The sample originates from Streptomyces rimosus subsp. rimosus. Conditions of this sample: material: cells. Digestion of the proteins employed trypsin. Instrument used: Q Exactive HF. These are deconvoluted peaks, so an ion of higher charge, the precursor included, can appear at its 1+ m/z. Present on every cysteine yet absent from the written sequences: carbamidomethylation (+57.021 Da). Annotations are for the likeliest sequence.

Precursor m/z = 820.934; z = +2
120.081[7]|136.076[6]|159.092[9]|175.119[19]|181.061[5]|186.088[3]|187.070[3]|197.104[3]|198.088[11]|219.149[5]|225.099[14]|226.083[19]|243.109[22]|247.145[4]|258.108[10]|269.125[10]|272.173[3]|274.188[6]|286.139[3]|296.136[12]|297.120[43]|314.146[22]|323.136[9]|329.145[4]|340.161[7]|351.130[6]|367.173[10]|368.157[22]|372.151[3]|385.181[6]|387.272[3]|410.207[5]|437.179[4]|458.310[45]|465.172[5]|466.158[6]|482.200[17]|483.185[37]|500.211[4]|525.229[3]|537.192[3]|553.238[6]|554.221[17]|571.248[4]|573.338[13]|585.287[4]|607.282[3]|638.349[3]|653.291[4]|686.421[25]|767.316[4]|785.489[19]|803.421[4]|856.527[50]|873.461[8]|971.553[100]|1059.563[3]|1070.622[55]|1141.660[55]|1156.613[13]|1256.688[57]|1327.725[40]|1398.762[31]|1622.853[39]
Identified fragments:
- 175.119: y1 +R
- 274.188: y2 +V
- 387.272: y3 +I
- 458.310: y4 +A
- 573.338: y5 +D
- 686.421: y6 +L
- 785.489: y7 +V
- 856.527: y8 +A
- 971.553: y9 +D
- 1070.622: y10 +V
- 1141.660: y11 +A
- 1256.688: y12 +D
- 1327.725: y13 +A
- 1398.762: y14 +A
- 243.109: b2 +QN
- 314.146: b3 +A
- 385.181: b4 +A
- 500.211: b5 +D
- 571.248: b6 +A
- 225.099: b2-H2O
- 226.083: b2-NH3
- 296.136: b3-H2O
- 297.120: b3-NH3
- 367.173: b4-H2O
- 368.157: b4-NH3
- 482.200: b5-H2O
- 483.185: b5-NH3
- 553.238: b6-H2O
- 554.221: b6-NH3
- 653.291: b7-NH3
- 186.088: internal-NA
- 187.070: internal-AD
- 258.108: internal-AAD
- 286.139: internal-DAV
- 329.145: internal-AADA
- 372.151: internal-NAAD
First choice: QNAADAVDAVLDAIVR
Confidence in the match: high
Other candidates: none in contention
Molecular formula: C69H117N21O25 | Bond coverage: 14 of 15 | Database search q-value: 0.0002 | Protein: DNA-binding protein (SRIMR7_11350, A0ABY3YXR5) | Organism: Streptomyces rimosus